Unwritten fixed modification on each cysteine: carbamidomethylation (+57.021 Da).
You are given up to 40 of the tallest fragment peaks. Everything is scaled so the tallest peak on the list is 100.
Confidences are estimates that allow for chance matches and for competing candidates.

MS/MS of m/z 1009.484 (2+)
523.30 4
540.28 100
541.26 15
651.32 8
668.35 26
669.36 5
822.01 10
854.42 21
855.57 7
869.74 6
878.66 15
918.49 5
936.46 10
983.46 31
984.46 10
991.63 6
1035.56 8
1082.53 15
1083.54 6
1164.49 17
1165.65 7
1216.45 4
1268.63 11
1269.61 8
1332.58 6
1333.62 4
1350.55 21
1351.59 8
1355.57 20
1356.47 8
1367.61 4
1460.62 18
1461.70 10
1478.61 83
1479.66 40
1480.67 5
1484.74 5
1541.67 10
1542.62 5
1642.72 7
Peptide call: YVLTGESGEVEWQPGPNR
Estimated confidence: 0.99
Modified residues: none
Formula: C89H132N24O30
Intensity explained: 95%
Taxon: Ceratopteris richardii
Residues whose order the peaks leave open: Y1-V2, G8-E9, P14-R18
Marked peaks: y5-NH3+ (523.30), y5+ (540.28), y5+ M+1 (541.26), y6-NH3+ (651.32), y6+ (668.35), y6+ M+1 (669.36), y15++ (822.01), y7+ (854.42), y7+ M+1 (855.57), y16++ (878.66), b9-H2O+ (918.49), b9+ (936.46), y8+ (983.46), y8+ M+1 (984.46), b10+ (1035.56), y9+ (1082.53), y9+ M+1 (1083.54), b11+ (1164.49), b11+ M+1 (1165.65), y11+ (1268.63), y11+ M+1 (1269.61), b12-H2O+ (1332.58), b12+ (1350.55), b12+ M+1 (1351.59), y12+ (1355.57), y12+ M+1 (1356.47), b13-H2O+ (1460.62), b13-H2O+ M+1 (1461.70), b13+ (1478.61), b13+ M+1 (1479.66), y13+ (1484.74), y14+ (1541.67), y14+ M+1 (1542.62), y15+ (1642.72)

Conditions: Sample organism: Ceratopteris richardii. Recorded for this sample: run type: fraction series; material: frond extract; extract: native extract, size exclusion chromatography. Proteins were cut into peptides with trypsin. The instrument in this experiment was Orbitrap Fusion. Fragment tolerance: 0.5 m/z.